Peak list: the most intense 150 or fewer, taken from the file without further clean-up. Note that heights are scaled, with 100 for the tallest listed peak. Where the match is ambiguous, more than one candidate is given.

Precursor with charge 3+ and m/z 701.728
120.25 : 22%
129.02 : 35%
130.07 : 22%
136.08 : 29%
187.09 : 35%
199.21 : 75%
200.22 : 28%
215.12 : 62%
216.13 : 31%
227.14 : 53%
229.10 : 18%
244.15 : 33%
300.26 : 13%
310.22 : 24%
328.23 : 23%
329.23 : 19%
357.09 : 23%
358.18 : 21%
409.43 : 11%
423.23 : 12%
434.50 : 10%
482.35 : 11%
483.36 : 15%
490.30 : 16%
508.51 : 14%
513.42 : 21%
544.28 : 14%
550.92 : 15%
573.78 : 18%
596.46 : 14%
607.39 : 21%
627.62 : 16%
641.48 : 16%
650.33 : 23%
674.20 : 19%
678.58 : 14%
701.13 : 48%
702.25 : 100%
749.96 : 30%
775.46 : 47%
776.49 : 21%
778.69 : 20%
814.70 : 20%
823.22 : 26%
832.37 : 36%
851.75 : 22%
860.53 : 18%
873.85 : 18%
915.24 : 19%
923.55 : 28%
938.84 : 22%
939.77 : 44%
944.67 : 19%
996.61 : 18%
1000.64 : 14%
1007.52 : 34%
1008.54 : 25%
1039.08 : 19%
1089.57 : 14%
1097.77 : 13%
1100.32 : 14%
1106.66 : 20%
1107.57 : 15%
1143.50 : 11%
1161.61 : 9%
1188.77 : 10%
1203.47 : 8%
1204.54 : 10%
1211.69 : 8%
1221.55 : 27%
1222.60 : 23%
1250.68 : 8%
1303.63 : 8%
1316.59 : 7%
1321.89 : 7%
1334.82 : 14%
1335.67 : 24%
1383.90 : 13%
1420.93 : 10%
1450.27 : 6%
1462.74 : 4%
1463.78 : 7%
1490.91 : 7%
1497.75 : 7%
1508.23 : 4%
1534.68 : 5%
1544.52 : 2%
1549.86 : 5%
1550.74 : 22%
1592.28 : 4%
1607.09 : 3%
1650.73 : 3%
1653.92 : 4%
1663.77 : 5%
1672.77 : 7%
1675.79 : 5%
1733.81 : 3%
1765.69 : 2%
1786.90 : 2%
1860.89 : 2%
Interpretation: ILTLISQIDVNNEFDKLK
ID confidence: near certain, 99%
Theoretical neutral mass: 2102.1623 Da
Bond coverage: 10 of 17
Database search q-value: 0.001
Order not shown by the fragments: N11-E13, F14-K18
Fragment ions: 650.33 y5, 1007.52 y8 +NNE, 1106.66 y9 +V, 1221.55 y10 +D, 1334.82 y11 +I, 1462.74 y12 +Q, 1549.86 y13 +S, 775.46 y13^2, 832.37 y14^2 +I, 938.84 y16^2 +TL, 227.14 b2 +IL, 328.23 b3 +T, 641.48 b6 +LIS, 129.02 y1-18, 1089.57 y9-17, 1204.54 y10-17, 310.22 b3-18, 423.23 b4-18, 490.30 b9-18^2, 199.21 a2, 300.26 a3, 120.25 Imm-F, 1008.54 y8 M+1, 1107.57 y9 M+1, 1222.60 y10 M+1

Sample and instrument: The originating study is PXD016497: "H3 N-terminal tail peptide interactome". The sample is from Xenopus laevis. Sample details: material: egg extract; extract: biotinylated H3.3 N-terminal tail peptide pull-down, streptavidin beads. The sample was digested using trypsin. Instrument: Orbitrap Fusion; fragmentation: HCD. Low-resolution MS/MS; allow 0.5 m/z on fragment masses.